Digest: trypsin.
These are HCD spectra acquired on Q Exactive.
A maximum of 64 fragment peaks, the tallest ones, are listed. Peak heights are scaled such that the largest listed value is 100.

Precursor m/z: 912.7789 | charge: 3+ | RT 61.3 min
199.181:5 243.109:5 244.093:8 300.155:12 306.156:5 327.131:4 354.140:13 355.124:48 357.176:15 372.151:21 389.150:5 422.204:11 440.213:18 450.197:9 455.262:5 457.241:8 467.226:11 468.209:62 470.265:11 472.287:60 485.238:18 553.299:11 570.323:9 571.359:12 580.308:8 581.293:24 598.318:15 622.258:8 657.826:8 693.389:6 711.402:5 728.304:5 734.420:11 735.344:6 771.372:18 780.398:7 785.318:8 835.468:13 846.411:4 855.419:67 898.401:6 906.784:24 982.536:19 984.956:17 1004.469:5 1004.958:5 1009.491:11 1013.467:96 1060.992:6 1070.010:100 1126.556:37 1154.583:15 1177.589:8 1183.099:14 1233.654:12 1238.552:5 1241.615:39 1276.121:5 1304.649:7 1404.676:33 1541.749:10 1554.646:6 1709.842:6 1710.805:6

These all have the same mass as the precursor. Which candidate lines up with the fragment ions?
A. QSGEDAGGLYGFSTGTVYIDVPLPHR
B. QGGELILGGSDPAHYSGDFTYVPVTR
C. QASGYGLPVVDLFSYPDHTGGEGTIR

B (QGGELILGGSDPAHYSGDFTYVPVTR). Ion matches (b and y): 1 for A, 24 for B and 1 for C.

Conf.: firm
Fragment ions: 472.287: y(4); 571.359: y(5); 734.420: y(6); 835.468: y(7); 982.536: y(8); 1154.583: y(10); 1241.615: y(11); 1404.676: y(12); 1541.749: y(13); 771.372: y(13)++; 1709.842: y(15); 855.419: y(15)++; 984.956: y(18)++; 1013.467: y(19)++; 1070.010: y(20)++; 1126.556: y(21)++; 1183.099: y(22)++; 1276.121: y(24)++; 1304.649: y(25)++; 243.109: b(3); 372.151: b(4); 485.238: b(5); 598.318: b(6); 711.402: b(7); 455.262: y(4)-NH3; 846.411: y(15)-H2O++; 1004.469: y(19)-H2O++; 1004.958: y(19)-NH3++; 354.140: b(4)-H2O; 355.124: b(4)-NH3; 467.226: b(5)-H2O; 468.209: b(5)-NH3; 580.308: b(6)-H2O; 581.293: b(6)-NH3; 693.389: b(7)-H2O; 1009.491: b(11)-H2O; 1177.589: b(13)-H2O; 657.826: b(14)-H2O++; 457.241: a(5); 570.323: a(6); 906.784: p-H2O+++; 244.093: int GGE; 300.155: int GEL; 306.156: int PAH; 357.176: int GGEL